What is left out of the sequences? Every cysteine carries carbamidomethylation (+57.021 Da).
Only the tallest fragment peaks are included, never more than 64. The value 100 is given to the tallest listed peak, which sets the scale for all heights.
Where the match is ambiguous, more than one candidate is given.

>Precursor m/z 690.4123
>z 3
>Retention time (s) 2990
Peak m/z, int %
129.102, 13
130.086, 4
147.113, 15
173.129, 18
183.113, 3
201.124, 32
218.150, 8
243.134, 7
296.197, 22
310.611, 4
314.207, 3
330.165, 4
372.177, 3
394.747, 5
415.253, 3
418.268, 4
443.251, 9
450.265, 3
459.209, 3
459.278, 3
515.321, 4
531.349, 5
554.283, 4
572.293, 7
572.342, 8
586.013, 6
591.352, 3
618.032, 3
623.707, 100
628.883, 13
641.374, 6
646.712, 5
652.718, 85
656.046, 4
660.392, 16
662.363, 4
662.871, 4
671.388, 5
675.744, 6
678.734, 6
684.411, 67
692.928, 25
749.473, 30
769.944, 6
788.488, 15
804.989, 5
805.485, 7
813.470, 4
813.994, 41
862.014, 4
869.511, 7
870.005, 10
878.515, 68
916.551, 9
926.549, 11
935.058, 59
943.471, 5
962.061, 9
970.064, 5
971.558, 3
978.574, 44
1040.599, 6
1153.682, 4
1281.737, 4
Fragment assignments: y1-18 (129.102); y1-17 (130.086); y1 (147.113); a2 (173.129); b2-18 (183.113); b2 (201.124); y2 (218.150); int(LE) (243.134); b3-18 (296.197); b3 (314.207); int(SLE) (330.165); int(LEE) (372.177); y7^2 (394.747); a4 (415.253); y4 (418.268); b4 (443.251); y8-17^2 (450.265); int(SLEE) (459.209); y9^2 (515.321); y5 (531.349); b5-18 (554.283); b5 (572.293); y10^2 (572.342); y15^3 (586.013); y16^3 (623.707); y11^2 (628.883); b11^2 (641.374); y17^3 (652.718); y6 (660.392); parent-18^3 (684.411); y12^2 (692.928); y13^2 (749.473); b13^2 (769.944); y7 (788.488); y14-18^2 (804.989); y14-17^2 (805.485); b7 (813.470); y14^2 (813.994); y15-18^2 (869.511); b15^2 (870.005); y15^2 (878.515); y8 (916.551); b8 (926.549); y16^2 (935.058); b17^2 (962.061); y17-17^2 (970.064); y17^2 (978.574); b9 (1040.599); b10 (1153.682); b11 (1281.737)
Leading candidate: LSLEELKLNLQKEISLAK (99%)
PTMs: none; Error: +0.3 ppm; Matched intensity: 94%; Bonds covered: 17 of 17; Neutral mass: 2068.215 Da; Order not shown by the fragments: none

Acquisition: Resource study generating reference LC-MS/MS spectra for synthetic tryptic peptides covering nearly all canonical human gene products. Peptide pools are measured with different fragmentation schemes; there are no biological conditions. Sample details: run type: standard. Spectra were acquired by HCD fragmentation. Sample: chemically synthesised peptides.